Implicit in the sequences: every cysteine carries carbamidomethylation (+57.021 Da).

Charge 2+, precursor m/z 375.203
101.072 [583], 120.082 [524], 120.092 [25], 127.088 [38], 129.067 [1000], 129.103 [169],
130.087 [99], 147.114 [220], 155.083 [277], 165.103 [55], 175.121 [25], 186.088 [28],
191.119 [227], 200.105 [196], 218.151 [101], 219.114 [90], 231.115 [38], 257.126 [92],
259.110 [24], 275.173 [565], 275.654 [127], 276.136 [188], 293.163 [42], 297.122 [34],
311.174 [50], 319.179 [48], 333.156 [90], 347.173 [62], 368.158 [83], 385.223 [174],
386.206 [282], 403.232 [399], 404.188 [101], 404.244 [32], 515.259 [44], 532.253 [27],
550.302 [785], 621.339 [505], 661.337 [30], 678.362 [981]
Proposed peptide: AGAFQGAK
Reliability: firm
Modifications: none
Intensity explained: 90%
Bonds covered: 7 of 7
Protein match: Chondroadherin (CHAD, O15335)
Protein positions: 164-171
Species: Homo sapiens
Neutral mass: 748.391 Da
Fragment ions: y1 (147.114); y2 (218.151); y3 (275.173); y4 (403.232); y5 (550.302); y5^2+ (275.654); y6 (621.339); y6^2+ (311.174); y7 (678.362); b2 (129.067); b3 (200.105); b4 (347.173); b6 (532.253); y1-18 (129.103); y1-17 (130.087); y4-18 (385.223); y4-17 (386.206); y7-17 (661.337); a2 (101.072); a4 (319.179); int. QG (186.088); int. AF-28 (191.119); int. AF (219.114); int. QGA (257.126); int. FQ (276.136); int. FQG (333.156); immonium F (120.082)

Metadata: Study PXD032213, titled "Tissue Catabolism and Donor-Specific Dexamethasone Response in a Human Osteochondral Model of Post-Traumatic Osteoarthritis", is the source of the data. The sample was obtained from Homo sapiens. The sample: material: explant culture medium; clinical group: normal (Collins grade 0-1); treatment: mechanical injury + TNF-alpha/IL-6/sIL-6R; dose: 60% strain impact; 25 ng/mL TNF-alpha + 50 ng/mL IL-6 + 250 ng/mL sIL-6R; time: pooled medium days 3-21; medium: low-glucose phenol red-free DMEM. The peptides result from digestion with trypsin. Instrument: Q Exactive HF-X, HCD.